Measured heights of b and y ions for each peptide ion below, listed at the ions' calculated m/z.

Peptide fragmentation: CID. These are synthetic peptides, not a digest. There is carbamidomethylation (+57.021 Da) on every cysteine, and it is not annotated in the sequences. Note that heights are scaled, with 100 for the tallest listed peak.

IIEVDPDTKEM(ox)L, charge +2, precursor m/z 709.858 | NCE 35
227.175 7 b2+
279.137 3 y2+
356.218 17 b3+
408.180 1 y3+
425.205 3 y7++
455.286 10 b4+
482.718 3 y8++
506.271 2 b9++
532.252 2 y9++
536.275 6 y4+
570.313 37 b5+
596.774 7 y10++
637.323 7 y5+
644.310 100 b11++
653.316 19 y11++
667.366 4 b6+
752.349 3 y6+
782.393 4 b7+
849.402 52 y7+
883.441 4 b8+
964.429 35 y8+
1011.536 3 b9+
1063.498 16 y9+
1140.578 9 b10+
1192.540 17 y10+

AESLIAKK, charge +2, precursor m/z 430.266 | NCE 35
147.113 9 y1+
201.087 35 b2+
275.208 5 y2+
288.119 11 b3+
330.226 31 y6++
346.245 19 y3+
394.747 15 y7++
401.203 5 b4+
459.329 25 y4+
514.287 7 b5+
572.413 15 y5+
585.324 5 b6+
659.445 100 y6+
713.419 3 b7+
788.488 2 y7+

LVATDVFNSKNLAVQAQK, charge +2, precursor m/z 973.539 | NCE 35
284.197 2 b3+
346.208 24 y3+
385.245 3 b4+
474.267 47 y4+
500.271 22 b5+
538.293 4 b10++
573.336 37 y5+
595.314 5 b11++
599.340 14 b6+
600.838 5 y11++
644.373 45 y6+
651.856 2 b12++
674.373 6 y12++
687.375 9 b13++
723.907 45 y13++
736.909 7 b14++
746.408 11 b7+
757.457 28 y7+
781.420 21 y14++
800.938 7 b15++
831.944 30 y15++
836.457 12 b16++
860.451 12 b8+
867.463 100 y16++
871.500 56 y8+
900.486 9 b17++
916.997 7 y17++
947.483 20 b9+
999.595 23 y9+
1075.578 16 b10+
1086.627 38 y10+
1189.621 17 b11+
1200.670 53 y11+
1302.705 30 b12+
1347.738 69 y12+
1373.742 24 b13+
1446.806 17 y13+
1472.811 44 b14+
1561.833 7 y14+
1600.869 18 b15+
1662.881 4 y15+
1671.906 11 b16+
1733.918 2 y16+

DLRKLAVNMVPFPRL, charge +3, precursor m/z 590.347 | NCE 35
315.192 4 y5++
364.726 4 y6++
385.219 7 b3+
398.756 4 b7++
455.777 4 b8++
487.268 1 y8++
513.314 13 b4+
521.297 28 b9++
532.324 8 y4+
570.832 44 b10++
572.321 30 y10++
626.398 3 b5+
628.863 1 y11++
629.377 100 y5+
692.892 3 b12++
697.436 7 b6+
728.445 18 y6+
770.961 4 y13++
796.504 8 b7+
827.503 4 y14++
859.486 3 y7+
1140.656 3 b10+

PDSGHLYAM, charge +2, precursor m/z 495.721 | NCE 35
150.058 16 y1+
213.087 17 b2+
221.095 30 y2+
247.603 3 b5++
300.119 4 b3+
304.145 11 b6++
346.165 6 y6++
357.140 2 b4+
384.159 17 y3+
385.677 59 b7++
389.681 2 y7++
421.196 100 b8++
447.195 1 y8++
607.283 54 b6+
634.302 2 y5+
691.323 2 y6+
770.347 57 b7+
778.355 20 y7+
841.384 50 b8+
893.382 9 y8+